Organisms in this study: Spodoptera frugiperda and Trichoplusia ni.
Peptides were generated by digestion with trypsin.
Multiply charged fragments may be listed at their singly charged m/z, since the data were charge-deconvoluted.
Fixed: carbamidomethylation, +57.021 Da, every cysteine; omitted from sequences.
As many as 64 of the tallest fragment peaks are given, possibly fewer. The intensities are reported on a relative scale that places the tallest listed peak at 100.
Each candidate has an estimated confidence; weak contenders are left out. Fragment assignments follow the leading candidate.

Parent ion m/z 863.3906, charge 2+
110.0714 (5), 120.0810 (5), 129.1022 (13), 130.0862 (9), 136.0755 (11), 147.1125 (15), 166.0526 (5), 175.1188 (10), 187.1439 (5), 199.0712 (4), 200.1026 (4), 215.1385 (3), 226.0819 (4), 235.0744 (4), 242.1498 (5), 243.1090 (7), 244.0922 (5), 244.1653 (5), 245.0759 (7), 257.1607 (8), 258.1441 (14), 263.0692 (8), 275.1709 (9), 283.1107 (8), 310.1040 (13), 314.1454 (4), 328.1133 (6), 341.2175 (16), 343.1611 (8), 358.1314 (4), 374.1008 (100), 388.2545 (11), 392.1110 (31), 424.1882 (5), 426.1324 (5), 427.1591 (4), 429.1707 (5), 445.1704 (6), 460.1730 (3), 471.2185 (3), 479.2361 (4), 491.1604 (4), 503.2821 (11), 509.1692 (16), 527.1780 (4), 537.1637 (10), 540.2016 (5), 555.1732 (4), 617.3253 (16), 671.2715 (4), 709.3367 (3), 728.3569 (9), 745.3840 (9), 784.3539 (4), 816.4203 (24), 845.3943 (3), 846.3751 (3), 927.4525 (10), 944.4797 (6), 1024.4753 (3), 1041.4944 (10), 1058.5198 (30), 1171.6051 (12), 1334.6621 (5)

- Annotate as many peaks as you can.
  129.1022 is y1-H2O | 130.0862 is y1-NH3 | 136.0755 is Y immonium | 147.1125 is y1 | 200.1026 is internal QA | 235.0744 is internal DM[+15.9949]-CO | 242.1498 is internal LQ | 243.1090 is internal NQ | 245.0759 is b2 | 257.1607 is y2-H2O | 258.1441 is y2-NH3 | 263.0692 is internal DM[+15.9949] | 275.1709 is y2 | 314.1454 is internal NQA | 328.1133 is b3-CH4SO | 343.1611 is internal NDL | 374.1008 is b3-H2O | 388.2545 is y3 | 392.1110 is b3 | 424.1882 is internal M[+15.9949]YL | 426.1324 is internal DM[+15.9949]Y | 429.1707 is internal AQND | 471.2185 is internal QNDL | 503.2821 is y4 | 527.1780 is a4 | 537.1637 is b4-H2O | 555.1732 is b4 | 617.3253 is y5 | 728.3569 is y6-NH3 | 745.3840 is y6 | 816.4203 is y7 | 927.4525 is y8-NH3 | 944.4797 is y8 | 1041.4944 is y9-NH3 | 1058.5198 is y9 | 1171.6051 is y10 | 1334.6621 is y11

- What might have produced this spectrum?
  EDM[+15.9949]YLNQAQNDLQK
Confidence in the match: very high, 99%
Not ruled out: n/a